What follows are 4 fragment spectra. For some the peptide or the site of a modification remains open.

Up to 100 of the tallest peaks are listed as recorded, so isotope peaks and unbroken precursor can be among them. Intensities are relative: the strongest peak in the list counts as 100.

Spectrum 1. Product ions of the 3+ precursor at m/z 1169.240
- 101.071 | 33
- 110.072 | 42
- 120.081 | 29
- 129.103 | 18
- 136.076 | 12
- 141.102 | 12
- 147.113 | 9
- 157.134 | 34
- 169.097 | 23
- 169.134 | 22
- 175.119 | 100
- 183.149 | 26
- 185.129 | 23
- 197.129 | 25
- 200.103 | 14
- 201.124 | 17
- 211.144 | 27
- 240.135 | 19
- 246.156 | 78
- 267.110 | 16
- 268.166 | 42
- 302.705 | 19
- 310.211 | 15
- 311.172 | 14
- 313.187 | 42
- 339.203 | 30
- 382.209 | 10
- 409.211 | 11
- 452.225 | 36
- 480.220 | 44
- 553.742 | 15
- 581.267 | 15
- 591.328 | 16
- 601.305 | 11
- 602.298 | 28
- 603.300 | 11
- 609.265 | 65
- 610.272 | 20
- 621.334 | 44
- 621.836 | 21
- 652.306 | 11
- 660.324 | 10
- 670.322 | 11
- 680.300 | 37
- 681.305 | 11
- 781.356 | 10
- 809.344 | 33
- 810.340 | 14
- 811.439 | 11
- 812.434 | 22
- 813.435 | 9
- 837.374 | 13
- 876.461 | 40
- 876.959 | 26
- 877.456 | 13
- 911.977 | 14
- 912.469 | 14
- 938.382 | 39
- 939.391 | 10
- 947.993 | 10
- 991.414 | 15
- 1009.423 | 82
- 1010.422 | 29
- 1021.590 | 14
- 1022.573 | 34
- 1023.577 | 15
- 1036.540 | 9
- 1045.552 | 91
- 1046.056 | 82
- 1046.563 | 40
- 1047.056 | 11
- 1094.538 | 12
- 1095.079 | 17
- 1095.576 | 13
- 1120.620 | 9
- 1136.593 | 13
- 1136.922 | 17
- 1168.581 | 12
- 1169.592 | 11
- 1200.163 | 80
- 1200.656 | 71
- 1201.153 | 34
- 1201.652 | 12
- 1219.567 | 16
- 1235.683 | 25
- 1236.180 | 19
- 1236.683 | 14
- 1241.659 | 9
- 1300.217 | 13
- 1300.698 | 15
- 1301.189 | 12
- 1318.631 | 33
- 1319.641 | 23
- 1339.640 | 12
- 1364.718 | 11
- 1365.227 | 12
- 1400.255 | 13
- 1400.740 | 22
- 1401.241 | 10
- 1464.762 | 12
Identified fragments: 175.119 (y1 +R) | 1339.640 (y12) | 670.322 (y12^2) | 1094.538 (y22^2) | 480.220 (b5) | 609.265 (b6 +E) | 680.300 (b7 +A) | 809.344 (b8 +E) | 938.382 (b9 +E) | 1009.423 (b10 +A) | 553.742 (b11^2 +P) | 1219.567 (b12 +L) | 1318.631 (b13 +V) | 1241.659 (y12-H3PO4) | 621.334 (y12-H3PO4^2) | 876.461 (y18-H3PO4^2) | 911.977 (y19-H3PO4^2) | 1045.552 (y22-H3PO4^2) | 1095.079 (y23-H3PO4^2) | 1200.163 (y25-H3PO4^2) | 1235.683 (y26-H3PO4^2) | 1364.718 (y28-H3PO4^2) | 1464.762 (y30-H3PO4^2) | 991.414 (b10-H2O) | 452.225 (a5) | 581.267 (a6) | 652.306 (a7) | 141.102 (AP-CO internal) | 169.097 (AP internal) | 169.134 (VP-CO internal) | 183.149 (PL-CO internal) | 197.129 (VP internal) | 211.144 (PL internal) | 240.135 (AAP internal) | 267.110 (HE internal) | 268.166 (PVA internal) | 310.211 (PLV internal) | 311.172 (AAPA internal) | 339.203 (PVAA internal) | 382.209 (PAAAA internal) | 110.072 (H immonium) | 610.272 (b6 iso1) | 621.836 (y12-H3PO4^2 iso1) | 681.305 (b7 iso1) | 810.340 (b8 iso1) | 876.959 (y18-H3PO4^2 iso1) | 877.456 (y18-H3PO4^2 iso2) | 939.391 (b9 iso1) | 1010.422 (b10 iso1) | 1046.056 (y22-H3PO4^2 iso1) | 1046.563 (y22-H3PO4^2 iso2) | 1047.056 (y22-H3PO4^2 iso3) | 1095.576 (y23-H3PO4^2 iso1) | 1200.656 (y25-H3PO4^2 iso1) | 1201.153 (y25-H3PO4^2 iso2) | 1201.652 (y25-H3PO4^2 iso3) | 1236.180 (y26-H3PO4^2 iso1) | 1236.683 (y26-H3PO4^2 iso2) | 1319.641 (b13 iso1) | 1365.227 (y28-H3PO4^2 iso1)
Putative IDs: {"GDLGHEAEEAPLVPVAAPAAAAEPAASRVSS[+79.9663]TLDR": 0.35, "GDLGHEAEEAPLVPVAAPAAAAEPAASRVS[+79.9663]STLDR": 0.25, "GDLGHEAEEAPLVPVAAPAAAAEPAASRVSST[+79.9663]LDR": 0.15, "GDLGHEAEEAPLVPVAAPAAAAEPAAS[+79.9663]RVSSTLDR": 0.10}
Protein's organism: Neurospora crassa

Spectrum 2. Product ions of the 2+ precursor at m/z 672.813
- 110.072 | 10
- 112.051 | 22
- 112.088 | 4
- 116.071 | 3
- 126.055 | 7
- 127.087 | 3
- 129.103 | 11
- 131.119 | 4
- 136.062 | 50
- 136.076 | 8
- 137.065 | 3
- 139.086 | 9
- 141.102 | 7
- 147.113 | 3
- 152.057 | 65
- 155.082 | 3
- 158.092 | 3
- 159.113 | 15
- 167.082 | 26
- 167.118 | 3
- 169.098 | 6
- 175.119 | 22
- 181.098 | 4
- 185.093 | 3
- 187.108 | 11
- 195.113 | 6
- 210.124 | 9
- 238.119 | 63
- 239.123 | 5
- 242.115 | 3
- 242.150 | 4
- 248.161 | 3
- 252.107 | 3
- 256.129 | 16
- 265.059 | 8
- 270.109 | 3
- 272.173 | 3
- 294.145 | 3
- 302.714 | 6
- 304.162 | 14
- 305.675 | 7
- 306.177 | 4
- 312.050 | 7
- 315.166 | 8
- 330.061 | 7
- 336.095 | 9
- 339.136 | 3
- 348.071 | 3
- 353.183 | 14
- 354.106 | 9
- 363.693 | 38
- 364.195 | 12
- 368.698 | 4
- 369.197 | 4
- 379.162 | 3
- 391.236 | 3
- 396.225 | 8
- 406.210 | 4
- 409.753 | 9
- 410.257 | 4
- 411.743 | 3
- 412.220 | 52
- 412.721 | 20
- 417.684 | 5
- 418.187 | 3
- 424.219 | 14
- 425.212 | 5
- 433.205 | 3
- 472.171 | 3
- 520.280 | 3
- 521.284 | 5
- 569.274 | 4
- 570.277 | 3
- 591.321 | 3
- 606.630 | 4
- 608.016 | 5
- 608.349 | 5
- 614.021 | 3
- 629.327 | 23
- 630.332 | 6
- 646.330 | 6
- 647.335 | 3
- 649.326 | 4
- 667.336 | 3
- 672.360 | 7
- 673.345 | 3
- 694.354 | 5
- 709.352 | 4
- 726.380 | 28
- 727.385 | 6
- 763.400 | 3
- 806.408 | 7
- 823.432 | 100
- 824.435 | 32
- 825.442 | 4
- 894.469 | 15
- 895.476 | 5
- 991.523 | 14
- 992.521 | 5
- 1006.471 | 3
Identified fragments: 175.119 (y1 +R) | 304.162 (y2 +E) | 433.205 (y3 +E) | 629.327 (y5 +PV) | 726.380 (y6 +P) | 363.693 (y6^2) | 823.432 (y7 +P) | 412.220 (y7^2) | 894.469 (y8 +A) | 991.523 (y9 +P) | 187.108 (b2 +SV) | 354.106 (b3 +S[+79.9663]) | 158.092 (y1-NH3) | 709.352 (y6-NH3) | 806.408 (y7-NH3) | 169.098 (b2-H2O) | 256.129 (b3-H3PO4) | 336.095 (b3-H2O) | 353.183 (b4-H3PO4) | 424.219 (b5-H3PO4) | 159.113 (a2) | 167.118 (PP-CO internal) | 195.113 (PP internal) | 265.059 (S[+79.9663]P internal) | 391.236 (PPPV internal) | 520.280 (PPPVE internal) | 112.088 (R-NH3 immonium) | 364.195 (y6^2 iso1) | 412.721 (y7^2 iso1) | 630.332 (y5 iso1) | 727.385 (y6 iso1) | 824.435 (y7 iso1) | 825.442 (y7 iso2) | 895.476 (y8 iso1) | 992.521 (y9 iso1)
Putative IDs: {"SVS[+79.9663]PAPPPVEER": 0.80, "S[+79.9663]VSPAPPPVEER": 0.20}
Protein's organism: Neurospora crassa

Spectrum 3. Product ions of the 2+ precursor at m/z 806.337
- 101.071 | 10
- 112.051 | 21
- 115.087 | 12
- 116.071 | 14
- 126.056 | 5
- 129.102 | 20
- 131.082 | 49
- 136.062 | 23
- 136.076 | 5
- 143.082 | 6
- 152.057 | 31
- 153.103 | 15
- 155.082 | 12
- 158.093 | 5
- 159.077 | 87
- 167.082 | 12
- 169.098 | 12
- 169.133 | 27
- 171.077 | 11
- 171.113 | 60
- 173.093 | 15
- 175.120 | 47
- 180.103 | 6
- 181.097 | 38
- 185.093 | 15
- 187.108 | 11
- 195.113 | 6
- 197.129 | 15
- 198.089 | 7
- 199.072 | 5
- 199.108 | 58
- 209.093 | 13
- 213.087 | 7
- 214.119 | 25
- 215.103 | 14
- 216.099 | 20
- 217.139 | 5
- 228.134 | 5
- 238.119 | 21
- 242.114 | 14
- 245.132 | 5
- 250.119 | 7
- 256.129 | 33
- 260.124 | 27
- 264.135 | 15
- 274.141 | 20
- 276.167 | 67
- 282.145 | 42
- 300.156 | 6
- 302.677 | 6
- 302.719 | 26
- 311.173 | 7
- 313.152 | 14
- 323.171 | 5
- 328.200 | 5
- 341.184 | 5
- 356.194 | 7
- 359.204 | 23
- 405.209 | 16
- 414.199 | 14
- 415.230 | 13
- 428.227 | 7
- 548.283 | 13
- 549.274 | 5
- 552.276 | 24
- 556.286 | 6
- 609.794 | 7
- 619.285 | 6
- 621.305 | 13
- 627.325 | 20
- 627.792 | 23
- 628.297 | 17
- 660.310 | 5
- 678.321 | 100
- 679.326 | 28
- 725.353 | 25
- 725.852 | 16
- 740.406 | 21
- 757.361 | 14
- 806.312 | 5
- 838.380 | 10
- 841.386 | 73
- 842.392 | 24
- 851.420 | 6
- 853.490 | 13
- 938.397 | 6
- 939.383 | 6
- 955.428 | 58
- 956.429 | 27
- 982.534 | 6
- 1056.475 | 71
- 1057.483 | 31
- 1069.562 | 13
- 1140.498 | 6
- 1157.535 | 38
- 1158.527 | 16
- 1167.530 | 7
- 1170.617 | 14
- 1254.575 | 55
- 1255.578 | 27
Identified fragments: 175.120 (y1 +R) | 276.167 (y2 +T) | 405.209 (y3 +E) | 552.276 (y4 +F) | 159.077 (b2 +SA) | 260.124 (b3 +T) | 158.093 (y1-NH3) | 621.305 (y5-H3PO4) | 678.321 (y6-H3PO4) | 841.386 (y7-H3PO4) | 955.428 (y8-H3PO4) | 1056.475 (y9-H3PO4) | 1157.535 (y10-H3PO4) | 1254.575 (y11-H3PO4) | 627.792 (y11-H3PO4^2) | 242.114 (b3-H2O) | 131.082 (a2) | 155.082 (AT-H2O internal) | 171.113 (TP-CO internal) | 173.093 (AT internal) | 181.097 (TP-H2O internal) | 198.089 (TN-H2O internal) | 199.108 (TP internal) | 216.099 (TN internal) | 282.145 (TPT-H2O internal) | 300.156 (TPT internal) | 414.199 (PTTN internal) | 136.076 (Y immonium) | 628.297 (y11-H3PO4^2 iso1) | 679.326 (y6-H3PO4 iso1) | 842.392 (y7-H3PO4 iso1) | 956.429 (y8-H3PO4 iso1) | 1057.483 (y9-H3PO4 iso1) | 1255.578 (y11-H3PO4 iso1)
Putative IDs: {"SATPTTNYGS[+79.9663]FETR": 0.99}
Elemental formula: C65H99N18O28P
Protein's organism: Neurospora crassa

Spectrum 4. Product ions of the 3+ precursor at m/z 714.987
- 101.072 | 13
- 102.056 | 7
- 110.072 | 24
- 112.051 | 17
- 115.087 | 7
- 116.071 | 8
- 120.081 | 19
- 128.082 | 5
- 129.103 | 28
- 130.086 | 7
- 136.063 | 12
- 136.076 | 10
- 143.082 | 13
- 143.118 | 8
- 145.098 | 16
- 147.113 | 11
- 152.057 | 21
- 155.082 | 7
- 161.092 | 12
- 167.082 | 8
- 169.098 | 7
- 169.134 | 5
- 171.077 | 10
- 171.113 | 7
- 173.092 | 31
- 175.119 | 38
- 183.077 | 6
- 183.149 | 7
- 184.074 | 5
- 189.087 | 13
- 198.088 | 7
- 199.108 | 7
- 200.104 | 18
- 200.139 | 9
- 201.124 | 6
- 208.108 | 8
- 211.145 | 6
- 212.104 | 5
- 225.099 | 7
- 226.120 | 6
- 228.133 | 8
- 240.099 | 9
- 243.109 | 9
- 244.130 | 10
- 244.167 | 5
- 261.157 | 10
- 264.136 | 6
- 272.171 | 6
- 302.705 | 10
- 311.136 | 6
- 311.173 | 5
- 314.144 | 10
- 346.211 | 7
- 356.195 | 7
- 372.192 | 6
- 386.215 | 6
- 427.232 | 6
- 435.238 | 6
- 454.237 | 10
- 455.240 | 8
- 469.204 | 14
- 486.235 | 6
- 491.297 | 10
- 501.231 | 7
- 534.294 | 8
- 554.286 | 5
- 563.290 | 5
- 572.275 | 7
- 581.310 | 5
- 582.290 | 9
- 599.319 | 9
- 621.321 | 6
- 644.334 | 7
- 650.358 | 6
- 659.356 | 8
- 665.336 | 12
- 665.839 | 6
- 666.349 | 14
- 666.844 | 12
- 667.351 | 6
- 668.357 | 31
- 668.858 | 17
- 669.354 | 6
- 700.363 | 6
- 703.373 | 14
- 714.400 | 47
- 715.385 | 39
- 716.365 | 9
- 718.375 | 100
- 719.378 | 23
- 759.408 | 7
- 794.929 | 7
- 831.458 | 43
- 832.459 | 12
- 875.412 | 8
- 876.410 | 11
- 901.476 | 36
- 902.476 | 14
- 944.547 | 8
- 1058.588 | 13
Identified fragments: 175.119 (y1 +R) | 491.297 (y4 +TSK) | 703.373 (y6 +PD) | 901.476 (y8 +PT) | 563.290 (y10^2 +SH) | 668.357 (y12^2 +PL) | 189.087 (b2 +TS) | 554.286 (y10-H2O^2) | 659.356 (y12-H2O^2) | 759.408 (y14-H3PO4^2) | 794.929 (y15-H3PO4^2) | 171.077 (b2-H2O) | 161.092 (a2) | 435.238 (PLSH internal) | 110.072 (H immonium) | 668.858 (y12^2 iso1) | 669.354 (y12^2 iso2) | 902.476 (y8 iso1)
Putative IDs: {"TSS[+79.9663]TAS[+79.9663]IPLSHPTPDTSKR": 0.50, "TSST[+79.9663]AS[+79.9663]IPLSHPTPDTSKR": 0.30, "TS[+79.9663]STAS[+79.9663]IPLSHPTPDTSKR": 0.10}
Protein's organism: Neurospora crassa

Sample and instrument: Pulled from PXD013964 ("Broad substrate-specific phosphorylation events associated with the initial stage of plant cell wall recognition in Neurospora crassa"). The biological material was derived from Neurospora crassa. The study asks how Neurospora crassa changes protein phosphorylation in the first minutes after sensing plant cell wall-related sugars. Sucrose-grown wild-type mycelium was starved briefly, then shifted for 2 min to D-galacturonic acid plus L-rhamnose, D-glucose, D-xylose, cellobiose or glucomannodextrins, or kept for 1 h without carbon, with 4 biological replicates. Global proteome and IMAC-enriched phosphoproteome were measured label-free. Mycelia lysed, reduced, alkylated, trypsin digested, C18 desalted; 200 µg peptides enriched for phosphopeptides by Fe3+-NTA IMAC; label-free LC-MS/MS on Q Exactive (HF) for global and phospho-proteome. Digestion enzyme: trypsin.